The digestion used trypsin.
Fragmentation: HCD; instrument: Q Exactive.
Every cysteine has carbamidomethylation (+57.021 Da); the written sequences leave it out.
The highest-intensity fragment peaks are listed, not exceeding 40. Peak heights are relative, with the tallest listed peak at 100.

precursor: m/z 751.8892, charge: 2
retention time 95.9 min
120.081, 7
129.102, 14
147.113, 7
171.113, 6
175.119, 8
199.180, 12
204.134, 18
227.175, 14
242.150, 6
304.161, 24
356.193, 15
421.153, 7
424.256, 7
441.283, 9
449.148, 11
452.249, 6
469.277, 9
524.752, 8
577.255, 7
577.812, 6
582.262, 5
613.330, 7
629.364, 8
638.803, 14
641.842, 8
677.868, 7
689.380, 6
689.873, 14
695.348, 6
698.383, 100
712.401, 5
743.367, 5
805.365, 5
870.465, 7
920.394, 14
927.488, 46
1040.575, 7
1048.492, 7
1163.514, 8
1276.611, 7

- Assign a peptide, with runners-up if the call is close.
  * LLLDKDEVSADER	near certain, 99%

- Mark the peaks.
  y1 at 175.12 | a2 at 199.18 | b2 at 227.18 | y2 at 304.16 | y9²⁺ at 524.75 | y5 at 577.26 | y10²⁺ at 582.26 | y11²⁺ at 638.80 | y12²⁺ at 695.35 | parent-NH3²⁺ at 743.37 | y7 at 805.37 | y8 at 920.39 | y9 at 1048.49 | y10 at 1163.51 | y11 at 1276.61